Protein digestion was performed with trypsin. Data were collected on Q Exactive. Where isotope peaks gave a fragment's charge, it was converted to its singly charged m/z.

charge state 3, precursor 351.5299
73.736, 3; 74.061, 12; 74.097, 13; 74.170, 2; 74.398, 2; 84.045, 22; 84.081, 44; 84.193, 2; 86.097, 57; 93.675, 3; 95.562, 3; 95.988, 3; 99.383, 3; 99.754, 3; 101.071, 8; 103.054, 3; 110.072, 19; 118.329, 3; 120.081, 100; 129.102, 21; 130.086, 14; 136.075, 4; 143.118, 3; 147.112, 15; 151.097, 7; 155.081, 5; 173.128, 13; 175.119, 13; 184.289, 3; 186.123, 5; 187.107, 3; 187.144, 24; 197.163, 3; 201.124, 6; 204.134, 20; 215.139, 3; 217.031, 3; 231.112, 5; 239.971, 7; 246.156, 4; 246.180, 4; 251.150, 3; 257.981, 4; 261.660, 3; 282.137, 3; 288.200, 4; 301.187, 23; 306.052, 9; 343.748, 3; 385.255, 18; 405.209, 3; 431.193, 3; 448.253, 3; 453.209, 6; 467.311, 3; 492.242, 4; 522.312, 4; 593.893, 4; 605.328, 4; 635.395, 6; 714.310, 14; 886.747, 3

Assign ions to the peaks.
y1 at 147.112, y1++ at 74.061, y2 at 204.134, y3 at 301.187, y3++ at 151.097, y4 at 448.253, b3 at 405.209, b4 at 492.242, b5 at 605.328, y1-H2O at 129.102, y1-NH3 at 130.086, y2-H2O at 186.123, y2-NH3 at 187.107, internal PG at 155.081, internal SL-CO at 173.128, internal SL at 201.124, Imm-E-H2O at 84.045, Imm-K-NH3 at 84.081, Imm-L/I at 86.097, Imm-F at 120.081

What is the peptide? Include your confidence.
KFESLFPGK, probability 0.99

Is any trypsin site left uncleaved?
1: after K1.

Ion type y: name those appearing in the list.
y1, y2, y3 and y4.

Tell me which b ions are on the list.
b3, b4 and b5.